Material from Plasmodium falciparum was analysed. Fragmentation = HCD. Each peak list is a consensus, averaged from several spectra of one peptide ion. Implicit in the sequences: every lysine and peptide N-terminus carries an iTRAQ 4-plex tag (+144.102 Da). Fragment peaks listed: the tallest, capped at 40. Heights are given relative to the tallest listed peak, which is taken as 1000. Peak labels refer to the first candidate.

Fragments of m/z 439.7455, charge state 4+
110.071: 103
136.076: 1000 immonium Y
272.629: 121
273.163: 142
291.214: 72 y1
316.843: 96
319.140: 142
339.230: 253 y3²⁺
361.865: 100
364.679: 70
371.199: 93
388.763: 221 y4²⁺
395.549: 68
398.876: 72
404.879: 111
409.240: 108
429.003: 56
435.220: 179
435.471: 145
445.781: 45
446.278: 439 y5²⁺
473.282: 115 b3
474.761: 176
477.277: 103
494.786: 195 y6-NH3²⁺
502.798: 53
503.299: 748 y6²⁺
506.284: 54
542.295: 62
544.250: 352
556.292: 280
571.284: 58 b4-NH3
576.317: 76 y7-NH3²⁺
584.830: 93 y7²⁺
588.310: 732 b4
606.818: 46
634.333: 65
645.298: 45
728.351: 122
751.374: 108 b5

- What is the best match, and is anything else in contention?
  LSQDYNDVNKK [99%]

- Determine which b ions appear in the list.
  b3, b4 and b5.

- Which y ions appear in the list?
  y1, y3, y4, y5, y6 and y7.

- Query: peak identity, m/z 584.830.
  m/z 584.830 = y7²⁺; the last 7 residues (YNDVNKK), charge 2+.